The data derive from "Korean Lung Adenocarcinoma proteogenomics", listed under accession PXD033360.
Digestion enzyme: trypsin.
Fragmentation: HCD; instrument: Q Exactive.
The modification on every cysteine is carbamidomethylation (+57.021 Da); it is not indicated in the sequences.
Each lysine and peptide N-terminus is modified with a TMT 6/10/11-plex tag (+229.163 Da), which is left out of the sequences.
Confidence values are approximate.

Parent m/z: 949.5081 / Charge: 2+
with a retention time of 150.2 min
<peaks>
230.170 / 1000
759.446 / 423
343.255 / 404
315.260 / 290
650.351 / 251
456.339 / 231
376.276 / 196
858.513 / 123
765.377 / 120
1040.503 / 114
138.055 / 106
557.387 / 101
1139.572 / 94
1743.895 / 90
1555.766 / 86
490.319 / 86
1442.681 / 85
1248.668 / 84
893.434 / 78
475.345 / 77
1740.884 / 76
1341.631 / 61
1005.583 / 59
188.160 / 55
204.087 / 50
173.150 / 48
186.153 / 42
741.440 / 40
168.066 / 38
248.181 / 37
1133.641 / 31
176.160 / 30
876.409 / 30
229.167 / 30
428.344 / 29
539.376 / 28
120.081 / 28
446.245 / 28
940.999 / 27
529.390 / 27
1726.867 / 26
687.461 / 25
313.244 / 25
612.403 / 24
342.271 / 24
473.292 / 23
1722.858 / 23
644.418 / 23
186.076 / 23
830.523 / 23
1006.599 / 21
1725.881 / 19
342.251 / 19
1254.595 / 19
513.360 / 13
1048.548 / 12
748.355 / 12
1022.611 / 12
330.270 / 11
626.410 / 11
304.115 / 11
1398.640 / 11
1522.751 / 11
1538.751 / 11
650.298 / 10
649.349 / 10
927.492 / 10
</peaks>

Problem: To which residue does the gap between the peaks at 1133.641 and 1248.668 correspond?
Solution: The separation is 115.027, consistent with aspartate (D) at residue mass 115.027.

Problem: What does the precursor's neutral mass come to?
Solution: Result 1897.002 Da; calc: (m/z − 1.00728) × 2.

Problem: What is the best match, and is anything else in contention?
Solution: ILTSDVFQDCNK (0.99)

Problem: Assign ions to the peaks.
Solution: cleaved tag at 230.170 | b5 at 759.446 | b1 at 343.255 | a1 at 315.260 | y3 at 650.351 | b2 at 456.339 | y1 at 376.276 | b6 at 858.513 | y4 at 765.377 | y6 at 1040.503 | b3 at 557.387 | y7 at 1139.572 | y11 at 1555.766 | y2 at 490.319 | y10 at 1442.681 | b9 at 1248.668 | y5 at 893.434 | y9 at 1341.631 | b7 at 1005.583 | b5-H2O at 741.440 | b8 at 1133.641 | y5-NH3 at 876.409 | a2 at 428.344 | b3-H2O at 539.376 | F immonium at 120.081 | precursor-NH3^2+ at 940.999 | a3 at 529.390 | y2-NH3 at 473.292 | b4 at 644.418 | a6 at 830.523 | y8 at 1254.595 | y4-NH3 at 748.355 | b4-H2O at 626.410 | TSD internal at 304.115 | b11 at 1522.751

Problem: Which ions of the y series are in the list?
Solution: y1, y2, y3, y4, y5, y6, y7, y8, y9, y10 and y11.

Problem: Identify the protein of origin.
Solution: von Willebrand factor (VWF, P04275), residues 1062 to 1073.

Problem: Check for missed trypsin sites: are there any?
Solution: Zero.

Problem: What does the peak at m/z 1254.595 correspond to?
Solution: m/z: 1254.595 | Ion: y8 | Description: the last 8 residues (DVFQDCNK), charge 1+